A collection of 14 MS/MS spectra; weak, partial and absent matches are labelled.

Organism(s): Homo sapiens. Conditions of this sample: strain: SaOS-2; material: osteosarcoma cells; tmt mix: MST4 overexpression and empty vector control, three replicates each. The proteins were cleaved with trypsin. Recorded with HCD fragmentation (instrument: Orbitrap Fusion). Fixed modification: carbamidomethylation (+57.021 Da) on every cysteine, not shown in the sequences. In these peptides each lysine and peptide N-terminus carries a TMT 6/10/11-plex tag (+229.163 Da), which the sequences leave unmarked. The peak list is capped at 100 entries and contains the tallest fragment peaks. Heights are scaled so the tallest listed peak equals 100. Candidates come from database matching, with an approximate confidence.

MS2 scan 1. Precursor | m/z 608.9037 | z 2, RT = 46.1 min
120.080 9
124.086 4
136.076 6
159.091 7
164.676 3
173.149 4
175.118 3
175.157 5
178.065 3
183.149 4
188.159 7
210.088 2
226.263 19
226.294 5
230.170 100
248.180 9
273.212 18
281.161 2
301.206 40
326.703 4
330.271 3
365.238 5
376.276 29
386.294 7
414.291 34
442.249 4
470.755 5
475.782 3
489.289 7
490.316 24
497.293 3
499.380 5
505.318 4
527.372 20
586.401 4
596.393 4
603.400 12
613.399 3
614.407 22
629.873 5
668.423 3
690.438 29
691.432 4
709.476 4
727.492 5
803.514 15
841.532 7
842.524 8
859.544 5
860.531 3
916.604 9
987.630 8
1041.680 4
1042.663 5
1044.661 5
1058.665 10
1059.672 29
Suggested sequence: ALLSLNK
Match confidence: almost certain, 99%
Monoisotopic mass: 1215.7957 Da
Mass error: -2.3 ppm
Share of listed intensity explained: 63%
Taxon: Homo sapiens
Peak assignments: 230.17: cleaved tag, 301.21: b1, 414.29: b2, 376.28: y1, 690.44: y4, 490.32: y2, 614.41: b4, 527.37: b3, 273.21: a1, 803.51: y5, 603.40: y3, 916.60: y6, 386.29: a2, 841.53: b6, 727.49: b5, 499.38: a3, 596.39: b4-H2O, 709.48: b5-H2O

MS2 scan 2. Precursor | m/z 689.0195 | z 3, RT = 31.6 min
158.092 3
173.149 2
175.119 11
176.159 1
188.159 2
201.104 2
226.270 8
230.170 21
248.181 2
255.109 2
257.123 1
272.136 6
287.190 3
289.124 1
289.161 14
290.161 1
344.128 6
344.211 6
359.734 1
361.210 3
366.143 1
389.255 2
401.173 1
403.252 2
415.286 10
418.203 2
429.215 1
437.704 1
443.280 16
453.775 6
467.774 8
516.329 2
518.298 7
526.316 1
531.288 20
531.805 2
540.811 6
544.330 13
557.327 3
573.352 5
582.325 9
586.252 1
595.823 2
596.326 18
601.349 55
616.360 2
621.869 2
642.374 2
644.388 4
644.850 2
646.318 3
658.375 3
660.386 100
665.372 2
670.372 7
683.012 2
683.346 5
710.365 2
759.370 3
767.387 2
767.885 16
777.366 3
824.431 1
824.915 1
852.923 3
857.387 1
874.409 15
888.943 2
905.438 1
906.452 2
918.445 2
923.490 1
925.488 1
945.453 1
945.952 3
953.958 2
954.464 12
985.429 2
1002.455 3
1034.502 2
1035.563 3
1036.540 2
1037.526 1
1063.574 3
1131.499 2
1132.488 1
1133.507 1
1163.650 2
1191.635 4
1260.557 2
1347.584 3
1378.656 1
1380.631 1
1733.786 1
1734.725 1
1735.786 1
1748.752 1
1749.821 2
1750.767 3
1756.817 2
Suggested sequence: MKSEEQPMDLENR
Match confidence: almost certain, 99%
Monoisotopic mass: 2064.0386 Da
Mass error: -0.9 ppm
Share of listed intensity explained: 37%
Taxon: Homo sapiens
Peak assignments: 230.17: cleaved tag, 531.29: y4, 596.33: b6++, 767.89: b9++, 874.41: y7, 289.16: y2, 175.12: y1, 467.77: b4++, 272.14: y2-NH3, 344.13: internal PMD, 683.35: p-NH3+++, 1191.64: b6, 777.37: y6, 158.09: y1-NH3, 361.21: b1, 1002.46: y8, 646.32: y5, 945.95: b12++, 759.37: b9-NH3++, 1347.58: y11, 1063.57: b5, 852.92: y12++, 1131.50: y9, 888.94: b11++, 710.37: b8++, 683.01: p-H2O+++, 1260.56: y10, 985.43: y8-NH3, 644.85: b7++, 403.25: b3++, 418.20: y3, 1163.65: a6, 359.73: b2++, 857.39: y7-NH3, 824.43: b10++, 586.25: internal PMDLE, 437.70: y7++, 401.17: y3-NH3

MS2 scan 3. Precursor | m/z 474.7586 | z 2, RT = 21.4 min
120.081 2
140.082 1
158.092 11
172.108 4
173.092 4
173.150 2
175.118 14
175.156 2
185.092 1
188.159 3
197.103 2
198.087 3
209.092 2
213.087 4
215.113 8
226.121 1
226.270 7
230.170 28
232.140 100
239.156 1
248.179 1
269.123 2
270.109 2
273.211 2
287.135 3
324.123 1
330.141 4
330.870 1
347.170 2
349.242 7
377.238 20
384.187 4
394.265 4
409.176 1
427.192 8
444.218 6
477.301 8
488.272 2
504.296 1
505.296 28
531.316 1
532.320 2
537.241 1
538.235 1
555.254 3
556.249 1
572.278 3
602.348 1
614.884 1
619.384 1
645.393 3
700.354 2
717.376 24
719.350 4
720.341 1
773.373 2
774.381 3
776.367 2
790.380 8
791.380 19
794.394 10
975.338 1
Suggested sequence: GFAPDGR
Match confidence: more likely than not, 70%
Next best: FGAPDGR (less likely, 15%)
Two adjacent residues could be the other way round.
Peak assignments, taking the likeliest candidate: 232.14: y2, 505.30: b3, 230.17: cleaved tag, 717.38: b5, 175.12: y1, 158.09: y1-NH3, 427.19: y4-NH3, 215.11: y2-NH3, 477.30: a3, 444.22: y4, 330.14: y3-NH3, 213.09: internal PD, 270.11: internal PDG, 120.08: F immonium, 347.17: y3, 185.09: internal PD-CO, 602.35: b4

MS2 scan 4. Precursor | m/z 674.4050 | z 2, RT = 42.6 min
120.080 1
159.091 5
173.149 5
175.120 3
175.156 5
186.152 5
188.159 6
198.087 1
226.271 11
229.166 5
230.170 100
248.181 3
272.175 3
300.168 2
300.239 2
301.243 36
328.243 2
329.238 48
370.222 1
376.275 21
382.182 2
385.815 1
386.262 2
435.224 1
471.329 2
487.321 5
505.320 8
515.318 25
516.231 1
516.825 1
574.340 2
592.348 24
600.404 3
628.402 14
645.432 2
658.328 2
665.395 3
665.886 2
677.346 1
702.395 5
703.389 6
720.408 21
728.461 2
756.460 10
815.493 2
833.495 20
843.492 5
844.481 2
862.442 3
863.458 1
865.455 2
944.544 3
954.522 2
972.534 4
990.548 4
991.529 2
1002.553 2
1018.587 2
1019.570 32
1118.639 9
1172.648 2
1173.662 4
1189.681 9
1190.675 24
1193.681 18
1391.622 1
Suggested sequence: VWLQSEK
Match confidence: almost certain, 99%
Monoisotopic mass: 1346.7964 Da
Mass error: -0.7 ppm
Share of listed intensity explained: 74%
Taxon: Homo sapiens
Peak assignments: 230.17: cleaved tag, 329.24: b1, 301.24: a1, 1019.57: y6, 515.32: b2, 592.35: y3, 376.28: y1, 720.41: y4, 833.50: y5, 628.40: b3, 756.46: b4, 505.32: y2, 703.39: y4-NH3, 702.40: y4-H2O, 843.49: b5, 487.32: a2, 159.09: W immonium, 972.53: b6, 600.40: a3, 272.18: internal WL-CO, 665.40: p-H2O++, 944.54: a6, 728.46: a4, 815.49: a5, 954.52: b6-H2O, 300.17: internal WL, 1002.55: y6-NH3, 665.89: p-NH3++, 574.34: y3-H2O

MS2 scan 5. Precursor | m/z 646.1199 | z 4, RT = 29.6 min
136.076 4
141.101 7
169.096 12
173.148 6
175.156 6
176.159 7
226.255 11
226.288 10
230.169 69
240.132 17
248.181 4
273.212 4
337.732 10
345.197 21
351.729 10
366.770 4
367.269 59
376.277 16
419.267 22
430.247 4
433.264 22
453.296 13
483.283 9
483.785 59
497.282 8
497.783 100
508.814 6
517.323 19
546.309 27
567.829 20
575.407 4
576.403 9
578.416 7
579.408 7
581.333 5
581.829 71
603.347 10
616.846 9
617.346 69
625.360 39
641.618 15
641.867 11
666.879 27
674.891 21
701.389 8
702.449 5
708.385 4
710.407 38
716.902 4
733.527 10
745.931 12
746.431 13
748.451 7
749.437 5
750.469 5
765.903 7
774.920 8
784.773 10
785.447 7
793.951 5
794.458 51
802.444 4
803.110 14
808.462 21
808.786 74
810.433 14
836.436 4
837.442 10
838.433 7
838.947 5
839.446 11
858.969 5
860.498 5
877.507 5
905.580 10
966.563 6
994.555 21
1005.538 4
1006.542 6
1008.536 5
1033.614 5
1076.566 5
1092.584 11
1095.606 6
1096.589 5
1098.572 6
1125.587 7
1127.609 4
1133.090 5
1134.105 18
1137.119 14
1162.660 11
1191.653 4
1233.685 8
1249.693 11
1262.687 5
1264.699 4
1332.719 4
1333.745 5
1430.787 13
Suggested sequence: DKYEPAAVSEQGDKK
Match confidence: almost certain, 99%
Monoisotopic mass: 2580.4571 Da
Mass error: -2.5 ppm
Share of listed intensity explained: 61%
Taxon: Homo sapiens
Peak assignments: 497.78: b4++, 581.83: b6++, 230.17: cleaved tag, 617.35: b7++, 367.27: y2++, 794.46: y11++, 625.36: y7++, 710.41: b9++, 666.88: b8++, 546.31: b5++, 433.26: b3++, 994.56: b4, 674.89: y8++, 345.20: b1, 517.32: y5++, 240.13: internal PAA, 376.28: y1, 641.62: p-H2O++++, 746.43: y14+++, 453.30: y4++, 169.10: internal PA, 745.93: y10++, 1249.69: y7, 641.87: p-NH3++++, 1162.66: b6, 733.53: y2, 905.58: y4, 351.73: b2++, 616.85: y7-NH3++, 701.39: b9-H2O++, 1233.69: b7, 774.92: b10++, 765.90: b10-H2O++, 785.45: y11-H2O++, 141.10: internal PA-CO, 966.56: a4, 508.81: y5-NH3++, 858.97: y12++, 838.95: b11++, 702.45: b2, 136.08: Y immonium

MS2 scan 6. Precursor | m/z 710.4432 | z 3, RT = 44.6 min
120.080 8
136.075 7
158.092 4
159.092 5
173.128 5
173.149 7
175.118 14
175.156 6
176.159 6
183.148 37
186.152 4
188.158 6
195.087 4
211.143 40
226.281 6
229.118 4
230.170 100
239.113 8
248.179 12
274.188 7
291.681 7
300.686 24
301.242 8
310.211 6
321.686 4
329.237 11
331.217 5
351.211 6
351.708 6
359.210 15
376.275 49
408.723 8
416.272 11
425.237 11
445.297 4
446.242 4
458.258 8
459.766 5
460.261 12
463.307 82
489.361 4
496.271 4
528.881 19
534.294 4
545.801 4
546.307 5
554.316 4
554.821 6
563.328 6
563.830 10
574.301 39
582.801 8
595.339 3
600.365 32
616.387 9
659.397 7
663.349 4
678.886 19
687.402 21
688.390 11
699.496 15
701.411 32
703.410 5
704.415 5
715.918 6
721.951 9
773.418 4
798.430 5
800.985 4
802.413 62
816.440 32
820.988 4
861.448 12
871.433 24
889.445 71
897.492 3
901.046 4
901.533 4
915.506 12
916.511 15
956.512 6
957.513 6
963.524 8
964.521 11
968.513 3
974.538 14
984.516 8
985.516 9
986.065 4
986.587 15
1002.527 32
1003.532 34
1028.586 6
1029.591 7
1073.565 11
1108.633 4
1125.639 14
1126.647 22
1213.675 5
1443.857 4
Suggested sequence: VSISAPSSDKPLIK
Match confidence: highly likely, 90%
Monoisotopic mass: 2128.3076 Da
Mass error: +0.1 ppm
Share of listed intensity explained: 20%
Taxon: Homo sapiens
Peak assignments: 230.17: cleaved tag, 376.28: y1, 528.88: y5++, 699.50: y4, 1073.57: b9, 329.24: b1, 416.27: b2, 616.39: b4, 721.95: y9++, 301.24: a1, 715.92: b10++, 800.99: y11++, 489.36: y2, 901.05: y13++, 820.99: b12++

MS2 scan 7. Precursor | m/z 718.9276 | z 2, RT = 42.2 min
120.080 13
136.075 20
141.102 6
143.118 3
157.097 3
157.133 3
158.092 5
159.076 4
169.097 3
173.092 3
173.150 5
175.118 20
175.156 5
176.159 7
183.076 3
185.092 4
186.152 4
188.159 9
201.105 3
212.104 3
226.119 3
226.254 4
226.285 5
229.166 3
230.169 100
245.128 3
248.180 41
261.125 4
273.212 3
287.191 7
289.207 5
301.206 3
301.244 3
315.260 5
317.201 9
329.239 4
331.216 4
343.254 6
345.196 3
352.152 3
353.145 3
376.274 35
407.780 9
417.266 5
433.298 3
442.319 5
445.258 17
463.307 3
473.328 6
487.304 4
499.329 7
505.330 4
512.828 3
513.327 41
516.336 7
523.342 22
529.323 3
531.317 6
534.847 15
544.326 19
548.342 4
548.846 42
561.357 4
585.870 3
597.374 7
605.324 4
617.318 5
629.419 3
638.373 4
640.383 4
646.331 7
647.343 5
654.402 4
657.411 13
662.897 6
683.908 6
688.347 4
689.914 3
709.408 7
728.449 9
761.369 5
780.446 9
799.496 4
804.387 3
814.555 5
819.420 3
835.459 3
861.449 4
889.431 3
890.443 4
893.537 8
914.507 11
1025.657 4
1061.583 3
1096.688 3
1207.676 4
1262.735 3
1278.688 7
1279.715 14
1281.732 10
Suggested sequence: SQVIAADFK
Match confidence: almost certain, 99%
Monoisotopic mass: 1435.8441 Da
Mass error: -2.4 ppm
Share of listed intensity explained: 38%
Taxon: Homo sapiens
Peak assignments: 230.17: cleaved tag, 376.27: y1, 523.34: y2, 544.33: b3, 445.26: b2, 120.08: F immonium, 657.41: b4, 914.51: b7, 780.45: y5, 317.20: b1, 728.45: b5, 893.54: y6, 709.41: y4, 516.34: a3, 289.21: a1, 417.27: a2, 640.38: b4-NH3, 638.37: y3, 799.50: b6, 505.33: y2-H2O, 1061.58: b8, 629.42: a4

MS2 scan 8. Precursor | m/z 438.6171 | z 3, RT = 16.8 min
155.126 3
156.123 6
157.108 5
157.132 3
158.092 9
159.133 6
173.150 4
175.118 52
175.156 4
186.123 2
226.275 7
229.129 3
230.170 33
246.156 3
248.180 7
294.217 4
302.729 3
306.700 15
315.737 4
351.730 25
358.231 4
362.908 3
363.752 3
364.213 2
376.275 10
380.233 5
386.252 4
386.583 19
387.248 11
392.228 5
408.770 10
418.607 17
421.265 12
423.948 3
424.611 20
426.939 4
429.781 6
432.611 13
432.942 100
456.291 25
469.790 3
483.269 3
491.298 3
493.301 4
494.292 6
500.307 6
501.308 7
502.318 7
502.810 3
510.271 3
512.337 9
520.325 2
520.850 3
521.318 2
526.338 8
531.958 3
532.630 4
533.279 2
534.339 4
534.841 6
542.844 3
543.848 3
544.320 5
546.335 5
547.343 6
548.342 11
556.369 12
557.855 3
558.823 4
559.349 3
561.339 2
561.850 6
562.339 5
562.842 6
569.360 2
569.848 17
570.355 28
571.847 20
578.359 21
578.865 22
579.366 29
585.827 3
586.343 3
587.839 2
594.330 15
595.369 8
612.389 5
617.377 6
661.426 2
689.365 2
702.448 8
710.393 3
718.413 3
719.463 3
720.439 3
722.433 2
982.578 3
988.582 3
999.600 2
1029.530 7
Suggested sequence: KDRPLAR
Match confidence: highly likely, 95%
Monoisotopic mass: 1312.8345 Da
Mass error: -3.8 ppm
Share of listed intensity explained: 40%
Taxon: Homo sapiens
Peak assignments: 432.94: p-NH3+++, 175.12: y1, 230.17: cleaved tag, 351.73: b2++, 456.29: y4, 306.70: y5++, 432.61: p-H2O+++, 421.27: b3-NH3++, 158.09: y1-NH3, 526.34: b5-NH3++, 702.45: b2, 595.37: y5-NH3, 429.78: b3++, 561.85: b6-NH3++, 612.39: y5, 157.11: y1-H2O, 294.22: b1++, 710.39: y6-NH3, 246.16: y2, 469.79: b4-NH3++, 229.13: y2-NH3, 364.21: y6++

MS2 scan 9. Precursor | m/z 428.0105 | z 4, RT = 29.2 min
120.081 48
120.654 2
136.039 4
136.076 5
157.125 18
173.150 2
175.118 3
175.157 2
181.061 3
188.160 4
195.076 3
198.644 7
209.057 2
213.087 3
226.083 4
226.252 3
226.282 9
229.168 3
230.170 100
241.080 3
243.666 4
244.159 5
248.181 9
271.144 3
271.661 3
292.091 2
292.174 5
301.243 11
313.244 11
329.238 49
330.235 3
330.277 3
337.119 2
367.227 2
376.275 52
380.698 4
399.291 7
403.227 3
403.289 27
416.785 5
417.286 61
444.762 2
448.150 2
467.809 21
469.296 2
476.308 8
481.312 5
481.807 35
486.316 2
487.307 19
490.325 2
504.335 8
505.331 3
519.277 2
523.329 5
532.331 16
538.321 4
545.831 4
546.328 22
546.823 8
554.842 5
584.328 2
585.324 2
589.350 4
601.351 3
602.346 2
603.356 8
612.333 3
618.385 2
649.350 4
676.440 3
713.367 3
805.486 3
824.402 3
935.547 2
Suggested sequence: VFKEENQK
Match confidence: almost certain, 99%
Monoisotopic mass: 1708.0128 Da
Mass error: +0.1 ppm
Share of listed intensity explained: 60%
Taxon: Homo sapiens
Peak assignments: 230.17: cleaved tag, 417.29: b3++, 376.28: y1, 329.24: b1, 120.08: F immonium, 481.81: b4++, 546.33: b5++, 487.31: y2-NH3, 301.24: a1, 504.34: y2, 603.36: b6++, 476.31: b2, 244.16: y2-NH3++, 601.35: y3-NH3, 505.33: internal FK

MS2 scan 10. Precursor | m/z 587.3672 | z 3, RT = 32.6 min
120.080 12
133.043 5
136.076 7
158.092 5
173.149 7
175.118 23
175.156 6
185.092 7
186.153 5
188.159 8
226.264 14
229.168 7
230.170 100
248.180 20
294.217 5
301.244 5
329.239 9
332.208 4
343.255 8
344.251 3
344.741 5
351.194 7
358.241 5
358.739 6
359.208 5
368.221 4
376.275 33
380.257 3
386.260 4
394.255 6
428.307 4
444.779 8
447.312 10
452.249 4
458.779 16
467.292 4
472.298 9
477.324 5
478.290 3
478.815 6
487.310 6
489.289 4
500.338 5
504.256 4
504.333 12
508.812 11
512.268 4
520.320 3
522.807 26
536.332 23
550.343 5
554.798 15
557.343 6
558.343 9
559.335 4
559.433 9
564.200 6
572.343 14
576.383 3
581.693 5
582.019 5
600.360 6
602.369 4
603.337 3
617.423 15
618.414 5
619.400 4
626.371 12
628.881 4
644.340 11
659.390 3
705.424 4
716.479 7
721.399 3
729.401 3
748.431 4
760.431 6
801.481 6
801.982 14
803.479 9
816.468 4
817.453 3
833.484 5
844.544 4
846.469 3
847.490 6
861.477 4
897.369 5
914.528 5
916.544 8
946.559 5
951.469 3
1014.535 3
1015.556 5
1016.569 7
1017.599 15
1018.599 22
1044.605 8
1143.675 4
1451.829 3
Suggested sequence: KEAEQVLQK
Match confidence: almost certain, 99%
Monoisotopic mass: 1759.0812 Da
Mass error: -0.8 ppm
Share of listed intensity explained: 35%
Taxon: Homo sapiens
Peak assignments: 230.17: cleaved tag, 376.28: y1, 522.81: b5++, 458.78: b4++, 617.42: y3, 572.34: b6++, 504.33: y2, 559.43: a1, 916.54: b4, 1044.61: b5, 716.48: b2, 358.74: b2++, 487.31: y2-NH3, 394.26: b3++, 581.69: p-NH3+++, 294.22: b1++, 628.88: b7++, 844.54: y5, 1143.68: b6, 478.29: y6-H2O++

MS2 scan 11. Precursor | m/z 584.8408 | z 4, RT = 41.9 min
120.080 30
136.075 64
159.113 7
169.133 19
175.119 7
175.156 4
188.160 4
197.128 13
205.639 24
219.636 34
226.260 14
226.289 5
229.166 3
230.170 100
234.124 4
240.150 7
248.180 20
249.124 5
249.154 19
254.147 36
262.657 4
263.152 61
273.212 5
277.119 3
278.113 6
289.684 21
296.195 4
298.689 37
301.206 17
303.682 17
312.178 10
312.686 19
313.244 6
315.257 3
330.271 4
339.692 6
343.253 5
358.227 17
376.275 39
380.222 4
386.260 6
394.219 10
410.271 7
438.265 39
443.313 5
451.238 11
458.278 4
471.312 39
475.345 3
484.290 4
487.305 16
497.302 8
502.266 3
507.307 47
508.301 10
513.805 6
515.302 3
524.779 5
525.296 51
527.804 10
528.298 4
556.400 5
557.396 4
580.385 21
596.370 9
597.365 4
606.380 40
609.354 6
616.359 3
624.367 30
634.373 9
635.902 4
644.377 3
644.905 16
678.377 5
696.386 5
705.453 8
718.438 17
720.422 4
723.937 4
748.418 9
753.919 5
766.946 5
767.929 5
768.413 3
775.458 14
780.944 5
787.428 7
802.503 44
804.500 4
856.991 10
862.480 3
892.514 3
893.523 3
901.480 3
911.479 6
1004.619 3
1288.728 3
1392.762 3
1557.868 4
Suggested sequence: AHSVYNFEKPVVMK
Match confidence: almost certain, 99%
Monoisotopic mass: 2335.3331 Da
Mass error: +0.4 ppm
Share of listed intensity explained: 65%
Taxon: Homo sapiens
Peak assignments: 230.17: cleaved tag, 136.08: Y immonium, 263.15: b3++, 525.30: b3, 802.50: y5, 606.38: y3, 438.27: b2, 376.28: y1, 254.15: b3-H2O++, 219.64: b2++, 120.08: F immonium, 624.37: b4, 580.39: y6++, 169.13: internal PV-CO, 312.69: b4++, 301.21: b1, 303.68: b4-H2O++, 718.44: y8++, 487.31: internal EK, 644.91: y7++, 775.46: y9++, 197.13: internal PV, 451.24: b6++, 856.99: y10++, 394.22: b5++, 748.42: internal NFEK, 634.37: internal FEK, 596.37: a4, 497.30: a3, 705.45: y4, 410.27: a2, 787.43: b5, 278.11: internal YN, 767.93: b9++, 273.21: a1, 766.95: y9-NH3++, 249.12: internal FE-CO, 296.20: internal PVV, 635.90: y7-H2O++, 277.12: internal FE, 616.36: internal FEK-H2O

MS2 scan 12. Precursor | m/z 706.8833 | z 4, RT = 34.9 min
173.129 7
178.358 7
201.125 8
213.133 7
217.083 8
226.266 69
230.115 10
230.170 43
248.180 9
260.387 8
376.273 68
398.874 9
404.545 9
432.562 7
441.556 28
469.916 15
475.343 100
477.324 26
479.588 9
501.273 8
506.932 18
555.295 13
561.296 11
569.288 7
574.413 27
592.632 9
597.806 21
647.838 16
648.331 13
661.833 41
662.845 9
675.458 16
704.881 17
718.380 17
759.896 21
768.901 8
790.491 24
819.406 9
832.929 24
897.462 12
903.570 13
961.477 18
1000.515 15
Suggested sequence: RGAGM[Oxidation]PGQHGQITQQELDTVVK
Match confidence: almost certain, 99%
Monoisotopic mass: 2823.5067 Da
Mass error: -0.9 ppm
Share of listed intensity explained: 64%
Taxon: Homo sapiens
Peak assignments: 475.34: y2, 376.27: y1, 230.17: cleaved tag, 661.83: b11++, 441.56: b11+++, 574.41: y3, 790.49: y5, 832.93: b14++, 759.90: b13-H2O++, 597.81: b10++, 961.48: b16++, 718.38: b5, 675.46: y4, 1000.52: b8, 903.57: y6, 230.12: internal TQ, 398.87: b10+++, 201.13: internal TV, 768.90: b13++, 217.08: internal DT, 569.29: b9++, 173.13: internal TV-CO

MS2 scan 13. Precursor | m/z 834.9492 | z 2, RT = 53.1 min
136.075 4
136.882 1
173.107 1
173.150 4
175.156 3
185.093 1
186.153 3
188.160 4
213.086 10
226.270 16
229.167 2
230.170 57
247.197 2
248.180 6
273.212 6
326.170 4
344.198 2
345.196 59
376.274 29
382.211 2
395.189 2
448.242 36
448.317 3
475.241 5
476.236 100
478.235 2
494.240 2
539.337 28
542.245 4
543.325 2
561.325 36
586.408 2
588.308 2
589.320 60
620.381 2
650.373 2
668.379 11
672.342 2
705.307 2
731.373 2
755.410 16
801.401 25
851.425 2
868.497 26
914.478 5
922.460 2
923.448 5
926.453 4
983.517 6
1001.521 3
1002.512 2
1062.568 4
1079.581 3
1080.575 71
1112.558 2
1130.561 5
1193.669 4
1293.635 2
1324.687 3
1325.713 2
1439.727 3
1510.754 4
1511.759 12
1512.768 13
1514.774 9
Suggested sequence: DMIPDLSEYK
Match confidence: almost certain, 99%
Monoisotopic mass: 1667.8846 Da
Mass error: -0.5 ppm
Share of listed intensity explained: 81%
Taxon: Homo sapiens
Peak assignments: 476.24: b2, 1080.58: y7, 589.32: b3, 345.20: b1, 230.17: cleaved tag, 448.24: a2, 561.33: a3, 376.27: y1, 539.34: y2, 868.50: y5, 801.40: b5, 755.41: y4, 668.38: y3, 213.09: internal PD, 983.52: y6, 1130.56: b8, 914.48: b6, 1193.67: y8, 542.25: internal PDLSE, 1062.57: y7-H2O, 136.08: Y immonium, 326.17: internal IPD, 1324.69: y9, 1001.52: b7, 1293.64: b9, 1112.56: b8-H2O, 650.37: y3-H2O, 705.31: internal PDLSEY, 185.09: internal PD-CO

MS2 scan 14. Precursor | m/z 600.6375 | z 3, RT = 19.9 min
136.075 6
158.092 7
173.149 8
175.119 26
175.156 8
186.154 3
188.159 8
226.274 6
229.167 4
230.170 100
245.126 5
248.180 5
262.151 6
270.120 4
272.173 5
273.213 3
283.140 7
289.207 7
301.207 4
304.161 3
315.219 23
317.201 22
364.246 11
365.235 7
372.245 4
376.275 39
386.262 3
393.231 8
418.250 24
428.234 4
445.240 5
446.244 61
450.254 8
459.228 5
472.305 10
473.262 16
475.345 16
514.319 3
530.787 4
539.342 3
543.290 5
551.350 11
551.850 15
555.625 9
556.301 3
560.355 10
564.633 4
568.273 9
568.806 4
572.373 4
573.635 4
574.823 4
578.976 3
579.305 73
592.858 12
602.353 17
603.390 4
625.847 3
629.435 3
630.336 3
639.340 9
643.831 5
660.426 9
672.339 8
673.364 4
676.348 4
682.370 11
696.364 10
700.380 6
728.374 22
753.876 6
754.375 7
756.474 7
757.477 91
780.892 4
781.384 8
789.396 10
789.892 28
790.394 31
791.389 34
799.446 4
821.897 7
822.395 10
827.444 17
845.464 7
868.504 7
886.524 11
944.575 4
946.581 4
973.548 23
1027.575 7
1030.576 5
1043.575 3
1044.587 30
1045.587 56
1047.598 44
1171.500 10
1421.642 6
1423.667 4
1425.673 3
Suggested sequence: YGPEDKENM[Oxidation]SR
Match confidence: highly likely, 90%
Monoisotopic mass: 1798.8925 Da
Mass error: -1.0 ppm
Share of listed intensity explained: 25%
Taxon: Homo sapiens
Peak assignments: 230.17: cleaved tag, 579.31: p-CH4SO+++, 791.39: b5, 175.12: y1, 696.36: b8++, 639.34: b7++, 393.23: b1, 450.25: b2, 158.09: y1-NH3, 365.24: a1, 136.08: Y immonium, 262.15: y2, 459.23: y4-CH4SO, 245.13: y2-NH3, 676.35: b4, 574.82: b6++, 630.34: b7-H2O++